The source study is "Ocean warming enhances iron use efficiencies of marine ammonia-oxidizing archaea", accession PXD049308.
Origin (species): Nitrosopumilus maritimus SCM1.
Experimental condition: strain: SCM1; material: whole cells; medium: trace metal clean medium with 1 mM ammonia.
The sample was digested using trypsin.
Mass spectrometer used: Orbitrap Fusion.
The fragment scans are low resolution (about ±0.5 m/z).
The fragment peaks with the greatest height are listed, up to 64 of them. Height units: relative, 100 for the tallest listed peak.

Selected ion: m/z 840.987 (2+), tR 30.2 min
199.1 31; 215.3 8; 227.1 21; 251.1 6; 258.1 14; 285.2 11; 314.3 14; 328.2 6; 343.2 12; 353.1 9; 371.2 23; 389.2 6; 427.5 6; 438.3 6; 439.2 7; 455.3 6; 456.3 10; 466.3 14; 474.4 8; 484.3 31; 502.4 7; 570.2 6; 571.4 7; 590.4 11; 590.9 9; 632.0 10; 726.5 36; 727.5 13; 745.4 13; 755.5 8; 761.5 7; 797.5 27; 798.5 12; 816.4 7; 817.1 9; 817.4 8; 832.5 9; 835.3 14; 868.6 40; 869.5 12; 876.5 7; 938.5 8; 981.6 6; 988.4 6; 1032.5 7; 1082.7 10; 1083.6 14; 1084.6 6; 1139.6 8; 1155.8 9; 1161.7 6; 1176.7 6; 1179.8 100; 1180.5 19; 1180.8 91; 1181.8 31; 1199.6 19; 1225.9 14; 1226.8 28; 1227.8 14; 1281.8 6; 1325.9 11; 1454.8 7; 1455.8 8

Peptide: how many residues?
A total of 17 residues.

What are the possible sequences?
LLSSTPTLAAGVNLPAR - confident, 99%

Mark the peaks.
a2 = 199.1, b2 = 227.1, b3 = 314.3, y3 = 343.2, y4-H2O = 438.3, y4-NH3 = 439.2, y4 = 456.3, a5 = 474.4, b5-H2O = 484.3, b5 = 502.4, y5 = 570.2, a6 = 571.4, y12²⁺ = 590.4, y13-H2O²⁺ = 632.0, y7 = 726.5, y7 iso1 = 727.5, y8 = 797.5, y8 iso1 = 798.5, y9 = 868.6, y9 iso1 = 869.5, y10 = 981.6, y11 = 1082.7, y12-H2O = 1161.7, y12 = 1179.8, b13 = 1225.9, y15 = 1454.8, y15 iso1 = 1455.8

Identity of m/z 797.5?
At m/z 797.5: y8, corresponding to the last 8 residues (AGVNLPAR), charge 1+.

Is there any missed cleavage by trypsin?
No missed cleavages.